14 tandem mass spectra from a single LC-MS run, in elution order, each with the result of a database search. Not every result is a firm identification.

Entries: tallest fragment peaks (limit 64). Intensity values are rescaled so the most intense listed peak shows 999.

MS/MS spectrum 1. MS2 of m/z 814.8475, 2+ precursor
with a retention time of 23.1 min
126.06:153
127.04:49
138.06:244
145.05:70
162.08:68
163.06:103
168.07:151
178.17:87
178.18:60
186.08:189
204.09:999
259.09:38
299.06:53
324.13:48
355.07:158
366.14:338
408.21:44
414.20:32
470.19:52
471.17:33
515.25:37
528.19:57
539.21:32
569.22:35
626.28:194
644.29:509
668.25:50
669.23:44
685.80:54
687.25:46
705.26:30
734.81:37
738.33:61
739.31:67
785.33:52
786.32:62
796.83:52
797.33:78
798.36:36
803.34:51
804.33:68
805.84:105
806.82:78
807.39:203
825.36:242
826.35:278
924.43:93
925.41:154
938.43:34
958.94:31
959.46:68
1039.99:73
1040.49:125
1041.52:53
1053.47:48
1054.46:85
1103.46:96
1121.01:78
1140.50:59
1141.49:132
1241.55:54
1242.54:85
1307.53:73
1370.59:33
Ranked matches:
  EEQ(deam)TSEVSSNQ(deam)SSSK (prob. 65%)
  EEQ(deam)TSEVSSN(deam)QSSSK (prob. 20%)
  EEQTSEVSSN(deam)Q(deam)SSSK (prob. 5%)
The fragments leave the site open.
Protein match: Trafficking protein particle complex subunit 12 (Trappc12, Q8K2L8)
Peaks accounted for, assuming the first:
- 259.09: b2
- 408.21: y4
- 471.17: b4-H2O
- 685.80: y13 2+
- 687.25: b6-H2O
- 705.26: b6
- 738.33: y7
- 786.32: b7-H2O
- 804.33: b7
- 805.84: prec-H2O 2+
- 825.36: y8
- 924.43: y9
- 1053.47: y10
- 1140.50: y11
- 1241.55: y12
- 1370.59: y13

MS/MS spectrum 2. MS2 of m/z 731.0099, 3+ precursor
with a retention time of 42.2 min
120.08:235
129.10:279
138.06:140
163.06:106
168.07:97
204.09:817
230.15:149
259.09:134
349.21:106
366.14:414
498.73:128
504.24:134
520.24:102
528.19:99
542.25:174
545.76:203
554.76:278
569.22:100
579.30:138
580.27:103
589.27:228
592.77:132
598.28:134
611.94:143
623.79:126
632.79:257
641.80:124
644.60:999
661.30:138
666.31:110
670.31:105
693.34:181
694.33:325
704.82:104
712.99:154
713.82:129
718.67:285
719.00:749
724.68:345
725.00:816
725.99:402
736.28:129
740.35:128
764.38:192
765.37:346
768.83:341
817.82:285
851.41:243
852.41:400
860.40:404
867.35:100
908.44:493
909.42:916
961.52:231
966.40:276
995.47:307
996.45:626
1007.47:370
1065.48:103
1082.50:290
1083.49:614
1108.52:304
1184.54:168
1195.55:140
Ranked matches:
  TKSEN(deam)GLEFTSSGSAN(deam)TETTK (prob. 75%)
  TKSEN(deam)GLEFTSSGSANTETTK picked at isotope +1 (prob. 5%)
  anything else (prob. 20%)
Either deamidation, or the instrument picked a heavier isotope.
Peaks accounted for, assuming the first:
- 120.08: imm. F
- 129.10: y1-H2O
- 230.15: b2
- 349.21: y3
- 498.73: y10 2+
- 504.24: b9 2+
- 542.25: y11 2+
- 545.76: b10-H2O 2+
- 554.76: b10 2+
- 579.30: y5
- 589.27: b11-H2O 2+
- 592.77: y12 2+
- 598.28: b11 2+
- 632.79: b12-H2O 2+
- 641.80: b12 2+
- 661.30: b13-H2O 2+
- 666.31: y13 2+
- 670.31: b13 2+
- 694.33: y6
- 704.82: b14-H2O 2+
- 713.82: b14 2+
- 725.00: prec-H2O 3+
- 765.37: y7
- 852.41: y8
- 860.40: b8
- 909.42: y9
- 996.45: y10
- 1007.47: b9
- 1065.48: y11-H2O
- 1083.49: y11
- 1108.52: b10
- 1184.54: y12
- 1195.55: b11

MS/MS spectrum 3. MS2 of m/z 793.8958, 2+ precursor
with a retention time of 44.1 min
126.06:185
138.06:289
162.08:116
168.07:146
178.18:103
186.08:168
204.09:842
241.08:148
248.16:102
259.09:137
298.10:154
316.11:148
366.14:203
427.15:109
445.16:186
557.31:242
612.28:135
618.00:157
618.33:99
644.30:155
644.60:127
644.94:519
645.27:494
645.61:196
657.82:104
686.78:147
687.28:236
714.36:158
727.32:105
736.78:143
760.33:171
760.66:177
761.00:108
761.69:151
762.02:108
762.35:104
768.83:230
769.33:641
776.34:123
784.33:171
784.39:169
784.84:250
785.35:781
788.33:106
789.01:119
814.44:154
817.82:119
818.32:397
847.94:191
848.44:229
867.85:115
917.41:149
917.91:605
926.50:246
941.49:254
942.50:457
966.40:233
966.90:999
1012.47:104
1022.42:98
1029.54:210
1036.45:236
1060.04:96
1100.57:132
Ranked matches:
  TGEAGAASGAGSLPGEVR (prob. 85%)
  anything else (prob. 15%)
PTMs: none; Mass error: +4.7 ppm; Protein match: Microtubule-associated protein 1A (Map1a, Q9QYR6); Order not fixed by the main ion series: T1-A6, G9-A10, G11-L13, P14-R18
Peaks accounted for:
- 557.31: y5
- 814.44: y8
- 942.50: y10
- 1012.47: b13-H2O
- 1029.54: y11
- 1100.57: y12

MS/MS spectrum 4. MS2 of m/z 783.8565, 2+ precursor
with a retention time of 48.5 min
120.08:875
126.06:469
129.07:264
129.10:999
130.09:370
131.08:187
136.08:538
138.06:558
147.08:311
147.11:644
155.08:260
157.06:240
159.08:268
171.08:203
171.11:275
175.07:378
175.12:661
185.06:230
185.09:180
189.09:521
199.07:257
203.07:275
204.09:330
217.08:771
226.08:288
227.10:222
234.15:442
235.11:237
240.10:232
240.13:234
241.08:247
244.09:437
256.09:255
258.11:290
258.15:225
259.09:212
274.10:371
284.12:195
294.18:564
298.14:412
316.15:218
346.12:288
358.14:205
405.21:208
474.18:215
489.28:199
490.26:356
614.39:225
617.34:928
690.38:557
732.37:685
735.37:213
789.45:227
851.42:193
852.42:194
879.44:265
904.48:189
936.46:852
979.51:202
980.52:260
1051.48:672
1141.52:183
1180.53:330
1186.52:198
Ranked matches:
  LGSEEDGFDGATAAAR (prob. 99%)
PTMs: none; Mass error: +1.7 ppm; Order not fixed by the main ion series: L1-G2, G10-A11, T12-A15
Peaks accounted for:
- 120.08: imm. F
- 171.11: b2
- 175.12: y1
- 240.13: b3-H2O
- 244.09: internal-DGA
- 256.09: internal-GSE-H2O
- 258.15: b3
- 274.10: internal-GSE
- 346.12: internal-SEE
- 489.28: y5
- 617.34: y7
- 732.37: y8
- 879.44: y9
- 936.46: y10
- 1051.48: y11
- 1180.53: y12

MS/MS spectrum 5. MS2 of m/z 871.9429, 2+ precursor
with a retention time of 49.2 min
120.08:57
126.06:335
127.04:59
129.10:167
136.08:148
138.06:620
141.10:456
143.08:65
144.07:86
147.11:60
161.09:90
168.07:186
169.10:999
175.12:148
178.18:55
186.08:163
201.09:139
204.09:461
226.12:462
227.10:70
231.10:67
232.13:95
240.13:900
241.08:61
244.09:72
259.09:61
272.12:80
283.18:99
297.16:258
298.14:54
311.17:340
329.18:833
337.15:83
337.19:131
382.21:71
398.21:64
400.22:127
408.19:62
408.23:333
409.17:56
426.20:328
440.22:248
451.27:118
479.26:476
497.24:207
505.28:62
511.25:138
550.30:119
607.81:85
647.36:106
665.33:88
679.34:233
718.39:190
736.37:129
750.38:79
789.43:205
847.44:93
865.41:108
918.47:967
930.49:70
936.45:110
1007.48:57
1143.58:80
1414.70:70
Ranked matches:
  APAPAAPAAAEPQAEAPAAA (prob. 99%)
PTMs: none; Mass error: +4.4 ppm; Protein match: Brain acid soluble protein 1 (Basp1, Q91XV3); Order not fixed by the main ion series: A1-P2, P7-A8, P12-Q13, A14-E15
Peaks accounted for:
- 141.10: a2
- 143.08: y2-H2O
- 161.09: y2
- 169.10: b2
- 201.09: internal-AE
- 226.12: internal-PQ
- 227.10: internal-EP
- 232.13: y3
- 240.13: b3
- 272.12: internal-AAE
- 297.16: internal-PQA
- 298.14: internal-AEP
- 311.17: y4-H2O
- 329.18: y4
- 337.19: b4
- 400.22: y5
- 408.23: b5
- 426.20: internal-AEPQ
- 440.22: internal-PAAAE
- 451.27: a6
- 479.26: b6
- 497.24: internal-PQAEA
- 505.28: internal-PAPAAP
- 511.25: y6-H2O
- 647.36: b8
- 718.39: b9
- 789.43: b10
- 918.47: b11
- 936.45: y10-H2O
- 1007.48: y11-H2O
- 1143.58: b13
- 1414.70: b16

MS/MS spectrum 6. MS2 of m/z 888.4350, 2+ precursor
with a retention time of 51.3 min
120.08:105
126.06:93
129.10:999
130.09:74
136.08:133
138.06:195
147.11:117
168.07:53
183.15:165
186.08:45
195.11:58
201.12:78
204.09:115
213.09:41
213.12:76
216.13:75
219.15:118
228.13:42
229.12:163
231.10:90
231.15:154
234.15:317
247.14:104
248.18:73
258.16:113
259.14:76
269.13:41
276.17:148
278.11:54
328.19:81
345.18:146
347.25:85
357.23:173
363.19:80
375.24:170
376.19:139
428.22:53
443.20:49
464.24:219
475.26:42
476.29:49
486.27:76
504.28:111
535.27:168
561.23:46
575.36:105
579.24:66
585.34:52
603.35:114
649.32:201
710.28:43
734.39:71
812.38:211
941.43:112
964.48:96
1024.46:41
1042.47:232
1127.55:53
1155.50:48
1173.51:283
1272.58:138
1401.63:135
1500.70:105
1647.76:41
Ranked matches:
  KFVEVMTEYNATQ(deam)SK (prob. 99%)
PTMs: deamidation on Q13; Mass error: +6.0 ppm; Order not fixed by the main ion series: none
Peaks accounted for:
- 120.08: imm. F
- 129.10: y1-H2O
- 130.09: y1-NH3
- 136.08: imm. Y
- 147.11: y1
- 201.12: internal-VE-CO
- 213.09: internal-TE-H2O
- 216.13: y2-H2O
- 219.15: internal-FV-CO
- 229.12: internal-VE
- 231.10: internal-TE
- 234.15: y2
- 247.14: internal-FV
- 248.18: a2
- 258.16: b2-H2O
- 259.14: b2-NH3
- 276.17: b2
- 278.11: internal-YN
- 328.19: internal-VEV
- 345.18: y3-H2O
- 347.25: a3
- 357.23: b3-H2O
- 363.19: y3
- 375.24: b3
- 376.19: internal-FVE
- 464.24: y4
- 475.26: internal-FVEV
- 476.29: a4
- 486.27: b4-H2O
- 504.28: b4
- 535.27: y5
- 575.36: a5
- 585.34: b5-H2O
- 603.35: b5
- 649.32: y6
- 734.39: b6
- 812.38: y7
- 941.43: y8
- 964.48: b8
- 1024.46: y9-H2O
- 1042.47: y9
- 1127.55: b9
- 1155.50: y10-H2O
- 1173.51: y10
- 1272.58: y11
- 1401.63: y12
- 1500.70: y13
- 1647.76: y14

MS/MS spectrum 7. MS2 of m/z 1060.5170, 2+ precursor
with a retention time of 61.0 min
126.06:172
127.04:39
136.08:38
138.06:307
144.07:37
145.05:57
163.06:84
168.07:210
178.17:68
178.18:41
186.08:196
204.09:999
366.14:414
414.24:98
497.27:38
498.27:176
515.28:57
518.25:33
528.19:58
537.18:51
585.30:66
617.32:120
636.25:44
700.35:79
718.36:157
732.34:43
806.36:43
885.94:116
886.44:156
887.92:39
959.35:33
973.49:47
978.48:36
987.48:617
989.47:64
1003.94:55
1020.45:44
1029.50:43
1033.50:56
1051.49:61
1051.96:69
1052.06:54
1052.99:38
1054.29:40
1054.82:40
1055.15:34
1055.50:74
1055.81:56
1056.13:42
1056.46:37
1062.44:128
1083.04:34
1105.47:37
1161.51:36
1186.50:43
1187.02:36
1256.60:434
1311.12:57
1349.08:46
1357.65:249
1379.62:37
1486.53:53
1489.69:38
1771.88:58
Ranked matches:
  IRIS(ph)NVTPADAGIYYC(cam)VK (prob. 50%)
  IRISNVT(ph)PADAGIYYC(cam)VK (prob. 5%)
  anything else (prob. 45%)
The fragments leave the site open.
Peaks accounted for, assuming the first:
- 136.08: imm. Y
- 732.34: y5
- 973.49: y8
- 1256.60: y11
- 1357.65: y12

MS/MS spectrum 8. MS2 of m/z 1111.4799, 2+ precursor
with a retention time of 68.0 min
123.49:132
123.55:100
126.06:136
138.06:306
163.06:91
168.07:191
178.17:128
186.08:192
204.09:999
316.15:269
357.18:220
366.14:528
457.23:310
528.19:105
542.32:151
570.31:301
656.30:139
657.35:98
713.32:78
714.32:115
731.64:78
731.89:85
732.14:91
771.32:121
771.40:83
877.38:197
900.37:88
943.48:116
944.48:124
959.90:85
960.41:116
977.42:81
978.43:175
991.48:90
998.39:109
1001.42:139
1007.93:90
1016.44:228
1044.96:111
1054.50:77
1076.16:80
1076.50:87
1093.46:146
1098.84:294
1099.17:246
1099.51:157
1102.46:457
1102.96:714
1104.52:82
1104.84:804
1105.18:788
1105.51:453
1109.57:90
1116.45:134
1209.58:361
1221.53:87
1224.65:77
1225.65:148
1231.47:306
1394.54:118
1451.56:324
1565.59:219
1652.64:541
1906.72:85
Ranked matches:
  LLDDISNGYDDTEDGGHTLGD (prob. 99%)
PTMs: none; Mass error: +7.1 ppm; Protein match: Microtubule-associated protein 1B (Map1b, P14873); Order not fixed by the main ion series: G15-T18
Peaks accounted for:
- 316.15: internal-DIS
- 457.23: b4
- 542.32: a5
- 570.31: b5
- 656.30: y7
- 657.35: b6
- 771.32: y8
- 900.37: y9
- 959.90: b18 2+
- 960.41: b18 2+ isotope
- 991.48: b9
- 998.39: y19 2+
- 1001.42: y10
- 1007.93: b19-NH3 2+
- 1016.44: b19 2+
- 1044.96: b20 2+
- 1102.46: prec-H2O 2+
- 1102.96: prec-NH3 2+
- 1116.45: y11
- 1221.53: b11
- 1231.47: y12
- 1394.54: y13
- 1451.56: y14
- 1565.59: y15
- 1652.64: y16

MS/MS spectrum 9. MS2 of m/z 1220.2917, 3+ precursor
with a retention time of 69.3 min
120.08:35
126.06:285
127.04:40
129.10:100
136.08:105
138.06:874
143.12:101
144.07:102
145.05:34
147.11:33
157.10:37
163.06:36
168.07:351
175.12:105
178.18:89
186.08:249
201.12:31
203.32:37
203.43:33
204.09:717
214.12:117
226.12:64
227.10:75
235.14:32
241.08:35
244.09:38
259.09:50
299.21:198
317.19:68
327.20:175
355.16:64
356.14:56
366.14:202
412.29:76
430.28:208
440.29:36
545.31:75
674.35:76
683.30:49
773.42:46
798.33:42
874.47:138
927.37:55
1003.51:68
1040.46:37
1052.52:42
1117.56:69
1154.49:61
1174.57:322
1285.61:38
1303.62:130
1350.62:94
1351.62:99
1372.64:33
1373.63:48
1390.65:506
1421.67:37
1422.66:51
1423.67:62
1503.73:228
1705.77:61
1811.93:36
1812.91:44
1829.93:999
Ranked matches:
  VIM(ox)VTGDHPITAKAIAKGVGIIS(ph)DGNETVEDIAAR picked at isotope +1 (prob. 80%)
  anything else (prob. 20%)
Peaks accounted for:
- 175.12: y1
- 317.19: y3
- 430.28: y4
- 545.31: y5
- 674.35: y6
- 773.42: y7
- 874.47: y8
- 1003.51: y9
- 1117.56: y10
- 1174.57: y11

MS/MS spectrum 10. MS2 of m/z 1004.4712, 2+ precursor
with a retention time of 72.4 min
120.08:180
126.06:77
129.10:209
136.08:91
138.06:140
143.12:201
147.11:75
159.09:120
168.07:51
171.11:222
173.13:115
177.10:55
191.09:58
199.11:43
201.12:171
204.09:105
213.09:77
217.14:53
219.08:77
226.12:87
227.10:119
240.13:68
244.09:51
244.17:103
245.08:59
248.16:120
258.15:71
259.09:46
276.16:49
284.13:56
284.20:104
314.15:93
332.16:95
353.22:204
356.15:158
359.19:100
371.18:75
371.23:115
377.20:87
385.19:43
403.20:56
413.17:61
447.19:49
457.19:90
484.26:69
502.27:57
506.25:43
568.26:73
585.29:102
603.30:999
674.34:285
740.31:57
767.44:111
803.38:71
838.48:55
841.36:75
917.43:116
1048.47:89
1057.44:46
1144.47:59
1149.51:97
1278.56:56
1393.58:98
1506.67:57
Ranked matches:
  AVISMLN(deam)ETMNEAPEETK (prob. 90%)
PTMs: deamidation on N7; Mass error: +5.1 ppm; Protein match: Excitatory amino acid transporter 2 (Slc1a2, P43006); Order not fixed by the main ion series: A1-V2
Peaks accounted for:
- 129.10: y1-H2O
- 143.12: a2
- 147.11: y1
- 171.11: b2
- 173.13: internal-IS-CO
- 191.09: internal-SM-CO
- 199.11: internal-PE-CO
- 201.12: internal-IS
- 219.08: internal-SM
- 227.10: internal-PE
- 244.09: internal-NE
- 245.08: internal-N(deam)E
- 248.16: y2
- 259.09: internal-EE
- 284.20: b3
- 314.15: internal-ISM-H2O
- 332.16: internal-ISM
- 353.22: b4-H2O
- 356.15: internal-PEE
- 359.19: y3-H2O
- 371.23: b4
- 377.20: y3
- 447.19: internal-SMLN(deam)
- 457.19: internal-PEET
- 484.26: b5-H2O
- 502.27: b5
- 506.25: y4
- 585.29: y5-H2O
- 603.30: y5
- 674.34: y6
- 803.38: y7
- 917.43: y8
- 1048.47: y9
- 1149.51: y10
- 1278.56: y11
- 1393.58: y12
- 1506.67: y13

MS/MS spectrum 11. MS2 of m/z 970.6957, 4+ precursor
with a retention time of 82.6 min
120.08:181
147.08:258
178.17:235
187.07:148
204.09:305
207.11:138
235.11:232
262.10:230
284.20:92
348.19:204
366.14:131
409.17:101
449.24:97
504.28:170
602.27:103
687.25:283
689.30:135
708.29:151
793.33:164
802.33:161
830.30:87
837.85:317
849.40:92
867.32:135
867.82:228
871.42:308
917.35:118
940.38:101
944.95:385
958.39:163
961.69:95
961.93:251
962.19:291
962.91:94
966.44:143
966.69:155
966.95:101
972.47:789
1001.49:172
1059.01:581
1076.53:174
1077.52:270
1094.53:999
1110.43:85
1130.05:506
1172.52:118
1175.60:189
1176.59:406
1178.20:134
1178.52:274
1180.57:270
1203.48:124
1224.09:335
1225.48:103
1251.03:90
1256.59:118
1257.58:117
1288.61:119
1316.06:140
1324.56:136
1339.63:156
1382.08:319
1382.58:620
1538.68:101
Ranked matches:
  AYITC(cam)DSFSSATESTAAN(deam)IFPVLEDHTSENKTDEK (prob. 90%)
PTMs: carbamidomethylation on C5 and deamidation on N18; Mass error: +5.7 ppm; Protein match: Reticulon-4 (Rtn4, Q99P72); Order not fixed by the main ion series: A1-Y2, C5-F8, S9-T12, P21-K35
Peaks accounted for:
- 120.08: imm. F
- 207.11: a2
- 235.11: b2
- 348.19: b3
- 409.17: internal-SFSS
- 449.24: b4
- 708.29: y12-NH3 2+
- 793.33: b7-H2O
- 871.42: y15 2+
- 940.38: b8-H2O
- 944.95: y16 2+
- 958.39: b8
- 966.44: prec-NH3 4+
- 966.69: prec-NH3 4+ isotope
- 1001.49: y17 2+
- 1059.01: y18 2+
- 1094.53: y19 2+
- 1130.05: y20 2+
- 1178.20: y32 3+
- 1180.57: y21 2+
- 1224.09: y22 2+
- 1288.61: y23 2+

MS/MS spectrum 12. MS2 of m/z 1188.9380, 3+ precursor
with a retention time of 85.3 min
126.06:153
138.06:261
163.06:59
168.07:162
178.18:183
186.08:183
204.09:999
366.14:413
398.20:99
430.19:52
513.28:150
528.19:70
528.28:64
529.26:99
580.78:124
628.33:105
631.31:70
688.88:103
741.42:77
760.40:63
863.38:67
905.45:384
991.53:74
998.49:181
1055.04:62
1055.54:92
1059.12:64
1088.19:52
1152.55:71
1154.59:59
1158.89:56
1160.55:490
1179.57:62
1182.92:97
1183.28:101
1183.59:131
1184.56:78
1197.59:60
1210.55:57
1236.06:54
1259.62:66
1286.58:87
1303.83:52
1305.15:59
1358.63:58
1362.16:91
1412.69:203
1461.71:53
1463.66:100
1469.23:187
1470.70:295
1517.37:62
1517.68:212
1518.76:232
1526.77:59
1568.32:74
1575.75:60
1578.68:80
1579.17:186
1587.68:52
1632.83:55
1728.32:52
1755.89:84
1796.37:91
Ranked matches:
  TAGAQ(deam)VVLTDQ(deam)ELQLWPSDLDKPSASEGLPPGSR (prob. 50%)
  TAGAQ(deam)VVLTDQELQ(deam)LWPSDLDKPSASEGLPPGSR (prob. 40%)
The fragments leave the site open.
Protein match: 2',3'-cyclic-nucleotide 3'-phosphodiesterase (Cnp, P16330)
Peaks accounted for, assuming the first:
- 398.20: y8-NH3 2+
- 430.19: b5
- 513.28: y5
- 529.26: b6
- 628.33: b7
- 741.42: b8
- 905.45: y18 2+
- 998.49: y19 2+
- 1055.04: y20 2+
- 1055.54: y20 2+ isotope
- 1154.59: y12
- 1182.92: prec-H2O 3+
- 1362.16: y25 2+
- 1412.69: y26 2+
- 1461.71: b28-NH3 2+
- 1469.23: y27 2+
- 1518.76: y28 2+
- 1526.77: b29 2+
- 1568.32: y29 2+
- 1632.83: y30 2+
- 1755.89: b16

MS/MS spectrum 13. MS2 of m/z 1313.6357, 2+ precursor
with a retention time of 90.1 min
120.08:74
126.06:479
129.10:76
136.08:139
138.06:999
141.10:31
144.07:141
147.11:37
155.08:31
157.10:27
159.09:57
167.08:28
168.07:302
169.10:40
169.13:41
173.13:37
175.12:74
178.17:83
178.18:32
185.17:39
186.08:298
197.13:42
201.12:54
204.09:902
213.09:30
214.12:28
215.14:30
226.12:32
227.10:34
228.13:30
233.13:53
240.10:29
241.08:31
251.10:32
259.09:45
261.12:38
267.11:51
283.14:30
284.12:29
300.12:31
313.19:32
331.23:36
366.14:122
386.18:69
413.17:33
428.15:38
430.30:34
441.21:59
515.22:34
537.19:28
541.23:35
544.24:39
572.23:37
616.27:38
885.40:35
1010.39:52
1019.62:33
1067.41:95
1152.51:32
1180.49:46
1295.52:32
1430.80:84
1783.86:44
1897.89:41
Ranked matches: no peptide assigned

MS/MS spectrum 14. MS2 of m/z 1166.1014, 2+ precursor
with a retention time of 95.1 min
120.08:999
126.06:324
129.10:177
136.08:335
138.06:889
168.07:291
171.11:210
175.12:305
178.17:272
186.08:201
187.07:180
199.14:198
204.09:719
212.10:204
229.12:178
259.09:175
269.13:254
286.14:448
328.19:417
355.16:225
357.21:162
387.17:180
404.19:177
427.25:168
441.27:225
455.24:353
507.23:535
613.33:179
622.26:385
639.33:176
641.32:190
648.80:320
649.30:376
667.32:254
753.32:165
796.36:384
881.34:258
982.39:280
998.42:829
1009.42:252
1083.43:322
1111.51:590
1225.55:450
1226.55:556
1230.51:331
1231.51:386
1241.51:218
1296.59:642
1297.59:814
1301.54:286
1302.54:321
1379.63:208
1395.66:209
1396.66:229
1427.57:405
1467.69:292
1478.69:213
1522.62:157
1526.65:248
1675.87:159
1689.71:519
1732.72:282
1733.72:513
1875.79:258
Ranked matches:
  VVELLADIVQ(deam)NSSLEDSQ(deam)IEK (prob. 35%)
  VVELLADIVQ(deam)N(deam)SSLEDSQIEK (prob. 20%)
  VVELLADIVQN(deam)SSLEDSQ(deam)IEK (prob. 10%)
  anything else (prob. 35%)
The fragments leave the site open.
Peaks accounted for, assuming the first:
- 129.10: y1-H2O
- 199.14: b2
- 328.19: b3
- 441.27: b4
- 1379.63: y12
- 1478.69: y13

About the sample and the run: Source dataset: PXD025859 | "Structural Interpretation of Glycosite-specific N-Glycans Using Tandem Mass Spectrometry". Enzymatic digestion was performed using trypsin. Instrument and fragmentation method: Orbitrap Fusion Lumos, HCD.